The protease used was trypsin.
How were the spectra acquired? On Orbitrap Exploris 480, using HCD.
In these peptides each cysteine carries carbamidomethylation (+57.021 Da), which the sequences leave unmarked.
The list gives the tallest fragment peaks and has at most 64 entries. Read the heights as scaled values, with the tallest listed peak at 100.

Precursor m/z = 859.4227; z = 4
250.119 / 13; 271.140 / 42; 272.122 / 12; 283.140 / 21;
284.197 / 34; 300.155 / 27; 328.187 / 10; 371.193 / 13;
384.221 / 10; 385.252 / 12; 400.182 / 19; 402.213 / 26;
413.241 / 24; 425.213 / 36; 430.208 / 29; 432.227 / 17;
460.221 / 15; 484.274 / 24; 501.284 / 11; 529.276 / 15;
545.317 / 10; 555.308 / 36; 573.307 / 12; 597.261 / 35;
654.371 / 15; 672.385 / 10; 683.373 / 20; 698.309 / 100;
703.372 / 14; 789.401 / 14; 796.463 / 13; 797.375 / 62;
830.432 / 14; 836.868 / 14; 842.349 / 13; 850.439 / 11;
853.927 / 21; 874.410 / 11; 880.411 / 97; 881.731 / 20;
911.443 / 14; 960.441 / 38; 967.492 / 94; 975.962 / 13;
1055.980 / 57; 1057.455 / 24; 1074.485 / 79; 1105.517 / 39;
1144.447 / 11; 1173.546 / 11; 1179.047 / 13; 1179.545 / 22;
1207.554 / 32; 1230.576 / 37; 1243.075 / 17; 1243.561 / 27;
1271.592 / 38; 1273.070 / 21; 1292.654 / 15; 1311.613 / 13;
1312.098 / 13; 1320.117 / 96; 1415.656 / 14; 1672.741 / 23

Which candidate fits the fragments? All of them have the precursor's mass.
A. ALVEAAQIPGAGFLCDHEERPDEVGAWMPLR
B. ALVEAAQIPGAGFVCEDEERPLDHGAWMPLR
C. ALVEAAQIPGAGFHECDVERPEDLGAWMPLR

Answer B: ALVEAAQIPGAGFVCEDEERPLDHGAWMPLR. The matched b and y ions number 16 for A, 22 for B and 15 for C.

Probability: 99%
Matched peaks:
- y3, 385.252
- y7, 830.432
- y8, 967.492
- y11, 1292.654
- y13++, 789.401
- y14++, 853.927
- y15++, 911.443
- y16++, 975.962
- y17++, 1055.980
- y18++, 1105.517
- y19++, 1179.047
- y20++, 1207.554
- y21++, 1243.075
- y22++, 1271.592
- y23++, 1320.117
- y23+++, 880.411
- b3, 284.197
- b4, 413.241
- b5, 484.274
- b6, 555.308
- b7, 683.373
- b8, 796.463
- y23-NH3++, 1311.613
- internal AAQ, 271.140
- internal PGAG, 283.140
- internal VEA, 300.155
- internal VEAA, 371.193
- internal EAAQ, 400.182
- internal PGAGF, 430.208
- internal PGAGFV, 529.276
- y19++ 13C, 1179.545
Likely also present: MGTGLLVTELM[Oxidation]GQGVNYVTGDYSR (3+), giving y3 425.213, b5 460.221, b6 573.307, y5 597.261, y6 698.309, y7 797.375, y8 960.441, y9 1074.485, y11 1230.576, y13 1415.656